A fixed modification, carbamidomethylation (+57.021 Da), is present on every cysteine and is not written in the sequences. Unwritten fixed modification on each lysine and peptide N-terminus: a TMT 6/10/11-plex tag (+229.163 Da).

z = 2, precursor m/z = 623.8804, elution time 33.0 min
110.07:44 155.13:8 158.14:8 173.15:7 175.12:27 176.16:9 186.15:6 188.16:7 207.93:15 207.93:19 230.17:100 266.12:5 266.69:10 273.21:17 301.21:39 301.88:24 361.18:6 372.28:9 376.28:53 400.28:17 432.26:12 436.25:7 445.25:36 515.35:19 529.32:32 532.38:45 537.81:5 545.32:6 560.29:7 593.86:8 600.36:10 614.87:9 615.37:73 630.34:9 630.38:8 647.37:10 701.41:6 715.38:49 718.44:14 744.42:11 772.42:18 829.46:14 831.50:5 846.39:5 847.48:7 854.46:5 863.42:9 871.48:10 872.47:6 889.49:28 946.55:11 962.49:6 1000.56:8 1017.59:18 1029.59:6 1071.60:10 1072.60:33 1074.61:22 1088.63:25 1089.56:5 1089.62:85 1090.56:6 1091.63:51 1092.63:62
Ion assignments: {"230.17": "intact tag", "273.21": "a1", "301.21": "b1", "372.28": "a2", "376.28": "y1", "400.28": "b2", "436.25": "b6 2+", "515.35": "y2-NH3", "529.32": "b3", "532.38": "y2", "600.36": "b4", "614.87": "precursor-H2O 2+", "615.37": "precursor-NH3 2+", "630.38": "y3-NH3", "701.41": "y4-NH3", "715.38": "b5", "718.44": "y4", "847.48": "y5", "854.46": "b6-NH3", "871.48": "b6", "946.55": "y6"}
Putative IDs:
* AVEADRK, confident
Monoisotopic mass: 1245.7447 Da
Matched intensity: 43%
Bonds covered: 6 of 6
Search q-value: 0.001
Protein: Sorbin and SH3 domain containing 1 (Sorbs1, A0A5F8MPJ2)
Location: 1096-1102
Precursor neutral mass: 1245.746 Da
Order not shown by the fragments: none

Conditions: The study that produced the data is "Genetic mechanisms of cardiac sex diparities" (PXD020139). The analysed material came from Mus musculus. Conditions of this sample: material: heart; mixed conditions: sexes and strains or genotypes in one TMT set; fraction: 3. Digestion enzyme: trypsin. Tandem mass spectra were obtained on Q Exactive HF by means of HCD fragmentation.